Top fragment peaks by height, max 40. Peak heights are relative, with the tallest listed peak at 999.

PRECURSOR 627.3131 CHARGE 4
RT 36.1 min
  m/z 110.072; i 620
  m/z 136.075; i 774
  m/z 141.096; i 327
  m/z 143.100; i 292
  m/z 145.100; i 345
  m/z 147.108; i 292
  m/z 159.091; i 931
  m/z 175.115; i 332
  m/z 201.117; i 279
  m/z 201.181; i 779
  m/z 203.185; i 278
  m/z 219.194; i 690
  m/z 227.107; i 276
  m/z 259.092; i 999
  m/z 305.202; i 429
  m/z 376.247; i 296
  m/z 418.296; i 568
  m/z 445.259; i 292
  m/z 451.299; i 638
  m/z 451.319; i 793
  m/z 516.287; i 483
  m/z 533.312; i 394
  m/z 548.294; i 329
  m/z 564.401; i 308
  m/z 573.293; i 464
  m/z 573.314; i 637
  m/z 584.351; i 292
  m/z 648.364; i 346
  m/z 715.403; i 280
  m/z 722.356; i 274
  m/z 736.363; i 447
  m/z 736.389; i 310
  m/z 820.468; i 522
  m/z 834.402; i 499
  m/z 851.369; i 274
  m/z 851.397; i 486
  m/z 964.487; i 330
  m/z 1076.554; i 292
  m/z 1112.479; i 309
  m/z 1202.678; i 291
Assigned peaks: imm. Y = 136.075; y4+ = 445.259; y5+ = 516.287; b3-H2O+ = 548.294; y6+ = 573.314; b5-H2O+ = 722.356; y7+ = 736.363; y8+ = 851.397; y9+ = 964.487; b9-H2O+ = 1112.479
Proposed peptide: (+304.21)-SSSSSTSDSVVTLLDYGAGNVR - 90%
Theoretical neutral mass: 2505.2501 Da
Bond coverage: 6 of 21
From protein: Imidazole glycerol phosphate synthase hisHF (Ahy_A07g031270, A0A445C3F2)
Protein positions: 55-76
Taxon: Arachis hypogaea

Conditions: Sampled organism(s): Arachis hypogaea. Experimental condition: run type: fraction series; material: shell; extract: high-pH reversed-phase peptide fraction; itraq channels: mixed treatment conditions. Digestion was done with trypsin. Recorded on TripleTOF 5600.